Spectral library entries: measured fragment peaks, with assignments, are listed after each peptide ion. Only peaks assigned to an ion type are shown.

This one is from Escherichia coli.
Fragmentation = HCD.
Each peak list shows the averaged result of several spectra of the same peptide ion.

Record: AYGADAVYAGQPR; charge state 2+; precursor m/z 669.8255
101.071 | 216 = imm(Q)
136.076 | 1000 = imm(Y)
158.092 | 246 = y(1)-NH3
175.119 | 668 = y(1)
207.112 | 475 = a(2)
235.106 | 305 = b(2)
255.145 | 271 = y(2)-NH3
257.124 | 176 = internal AGQ
457.251 | 159 = y(4)
691.351 | 521 = y(6)
790.416 | 158 = y(7)
861.448 | 155 = y(8)
Confidence: 0.99